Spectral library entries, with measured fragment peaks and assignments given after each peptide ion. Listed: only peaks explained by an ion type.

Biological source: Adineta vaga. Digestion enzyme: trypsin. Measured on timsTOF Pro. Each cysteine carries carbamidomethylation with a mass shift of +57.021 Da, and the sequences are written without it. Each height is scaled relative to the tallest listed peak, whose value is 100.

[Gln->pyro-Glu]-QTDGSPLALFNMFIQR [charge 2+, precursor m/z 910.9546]
282.180 8 "internal PLA"
303.180 6 "y2+"
385.138 6 "b4+"
416.262 15 "y3+"
444.174 13 "a5+"
454.158 31 "b5-H2O+"
472.168 46 "b5+"
542.334 6 "internal PLALF"
551.212 21 "b6-H2O+"
563.332 26 "y4+"
569.222 3 "b6+"
654.310 15 "a7+"
664.297 7 "b7-H2O+"
675.373 53 "y11++"
682.306 39 "b7+"
694.371 25 "y5+"
725.347 4 "a8+"
735.333 5 "b8-H2O+"
753.342 51 "b8+"
808.416 50 "y6+"
866.425 12 "b9+"
902.449 13 "precursor-NH3++"
938.457 4 "y7-NH3+"
955.483 68 "y7+"
1068.568 45 "y8+"
1139.605 53 "y9+"
1252.692 6 "y10+"
1349.742 100 "y11+"
Posterior probability: 99%

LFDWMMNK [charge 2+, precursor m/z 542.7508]
233.165 6 "a2+"
261.157 11 "b2+"
302.112 17 "internal DW"
375.172 5 "y3-NH3+"
376.186 11 "b3+"
392.196 33 "y3+"
433.152 7 "internal DWM"
449.182 16 "internal FDW"
523.237 38 "y4+"
692.288 15 "y5-NH3+"
807.309 3 "y6-NH3+"
824.340 100 "b6+"
954.385 6 "y7-NH3+"
971.409 42 "y7+"
Posterior probability: 98%

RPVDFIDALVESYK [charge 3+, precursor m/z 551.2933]
310.175 2 "y2+"
353.231 4 "b3+"
397.209 14 "y3+"
399.223 5 "internal DALV"
468.257 51 "b4+"
479.215 2 "internal VESY"
508.240 11 "y4-H2O+"
526.253 24 "y4+"
587.328 12 "a5+"
597.316 2 "b5-H2O+"
607.309 2 "y5-H2O+"
615.325 100 "b5+"
625.319 56 "y5+"
700.412 3 "a6+"
728.411 19 "b6+"
738.400 35 "y6+"
809.439 10 "y7+"
843.433 46 "b7+"
886.478 3 "a8+"
896.469 2 "b8-H2O+"
906.465 5 "y8-H2O+"
914.473 22 "b8+"
924.466 41 "y8+"
1027.564 6 "b9+"
Posterior probability: 99%

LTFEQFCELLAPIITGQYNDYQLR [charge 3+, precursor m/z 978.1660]
344.201 12 "b3-H2O+"
579.327 17 "y4+"
610.355 15 "internal PIITGQ"
694.351 14 "y5+"
748.364 15 "b6-H2O+"
766.378 14 "b6+"
808.396 27 "y6+"
971.458 50 "y7+"
1055.449 35 "b8+"
1156.535 59 "y9+"
1168.542 47 "b9+"
1240.572 13 "y10-NH3+"
1257.591 45 "y10+"
1281.623 22 "b10+"
1352.659 60 "b11+"
1370.675 20 "y11+"
1562.799 29 "b13+"
1580.808 100 "y13+"
Posterior probability: 99%